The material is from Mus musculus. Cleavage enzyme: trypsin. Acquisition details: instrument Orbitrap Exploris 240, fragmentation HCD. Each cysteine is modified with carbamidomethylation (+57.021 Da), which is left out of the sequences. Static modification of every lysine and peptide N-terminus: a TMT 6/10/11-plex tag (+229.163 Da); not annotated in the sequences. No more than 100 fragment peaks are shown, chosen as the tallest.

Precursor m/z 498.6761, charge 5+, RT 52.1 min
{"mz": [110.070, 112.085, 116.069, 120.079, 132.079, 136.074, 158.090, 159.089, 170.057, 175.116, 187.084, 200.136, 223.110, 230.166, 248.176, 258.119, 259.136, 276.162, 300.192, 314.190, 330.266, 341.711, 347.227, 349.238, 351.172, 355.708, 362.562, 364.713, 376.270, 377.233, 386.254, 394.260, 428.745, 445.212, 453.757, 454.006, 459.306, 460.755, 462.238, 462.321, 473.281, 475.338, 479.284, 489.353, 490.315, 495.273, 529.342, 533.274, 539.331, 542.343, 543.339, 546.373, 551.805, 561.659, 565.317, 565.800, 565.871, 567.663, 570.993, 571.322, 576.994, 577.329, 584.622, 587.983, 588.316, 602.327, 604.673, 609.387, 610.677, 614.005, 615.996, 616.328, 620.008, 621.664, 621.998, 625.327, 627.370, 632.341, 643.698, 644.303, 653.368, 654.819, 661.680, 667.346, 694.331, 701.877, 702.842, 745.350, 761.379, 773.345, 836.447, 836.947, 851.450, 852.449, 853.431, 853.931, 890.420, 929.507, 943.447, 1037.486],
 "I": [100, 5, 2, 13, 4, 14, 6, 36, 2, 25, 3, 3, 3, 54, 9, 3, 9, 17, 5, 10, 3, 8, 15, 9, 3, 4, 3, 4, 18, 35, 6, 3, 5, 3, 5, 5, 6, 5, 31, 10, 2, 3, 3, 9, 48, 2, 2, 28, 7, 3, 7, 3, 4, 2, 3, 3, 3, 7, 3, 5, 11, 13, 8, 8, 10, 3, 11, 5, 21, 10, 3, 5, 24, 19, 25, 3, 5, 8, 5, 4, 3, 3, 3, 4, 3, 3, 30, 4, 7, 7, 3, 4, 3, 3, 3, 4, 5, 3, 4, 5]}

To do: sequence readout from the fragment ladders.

In neutral form, the 5+ precursor at m/z 498.6761 has a mass of 2488.344 Da.

Take water plus a proton (19.018) as the start and read the y series from the C-terminus:
y1 175.116: +156.098 = R
y2 276.162: +101.046 = T
y3 462.238: +186.076 = W
y4 533.274: +71.036 = A
y5 632.341: +99.067 = V
y6 761.379: +129.038 = E
y7 890.420: +129.041 = E
y8 1037.486: +147.066 = F
From: last y ion; to: whole peptide (MH+); difference: 1451.87 = a gap (residues unknown)

b ladder from the N-terminus, baseline proton = 1.007:
b1 377.233: +376.226 = F with the terminal +229.16
b2 490.315: +113.082 = L/I
b3 627.370: +137.055 = H

b 627.370 plus y 1037.486 differs from the neutral mass plus two protons by 825.50 = a gap (residues unknown)

Combined: FLH{825.50}FEEVAWTR. These steps give only the mass of each gap. Read L as L or I.

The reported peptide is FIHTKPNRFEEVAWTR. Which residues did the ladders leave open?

825.50 Da is TK[+229.1629]PNR, whose residues add up to 825.502.
Its calculated mass is 2488.374 Da, and the precursor gives 2488.344.

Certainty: firm, 99%
Peak annotations:
m/z 110.070: immonium H
m/z 112.085: immonium R-17
m/z 120.079: immonium F
m/z 158.090: y1-17
m/z 159.089: immonium W
m/z 175.116: y1
m/z 223.110: y3-17(2+)
m/z 230.166: cleaved tag
m/z 258.119: internal AW
m/z 259.136: y2-17
m/z 276.162: y2
m/z 314.190: b3(2+)
m/z 349.238: a1
m/z 355.708: b4-18(2+)
m/z 362.562: b5(3+)
m/z 364.713: b4(2+)
m/z 377.233: b1
m/z 445.212: y3-17
m/z 459.306: internal TK
m/z 462.238: y3
m/z 462.321: a2
m/z 490.315: b2
m/z 495.273: precursor-17(5+)
m/z 533.274: y4
m/z 543.339: b5(2+)
m/z 576.994: b10(3+)
m/z 577.329: b10(3+) M+1
m/z 587.983: y12(3+)
m/z 588.316: y12(3+) M+1
m/z 620.008: b11(3+)
m/z 621.664: y13(3+)
m/z 621.998: y13(3+) M+1
m/z 627.370: b3
m/z 632.341: y5
m/z 644.303: internal PNRFE
m/z 667.346: y14(3+)
m/z 694.331: y11-17(2+)
m/z 702.842: y11(2+)
m/z 761.379: y6
m/z 773.345: internal PNRFEE
m/z 890.420: y7
m/z 929.507: b11(2+)
m/z 1037.486: y8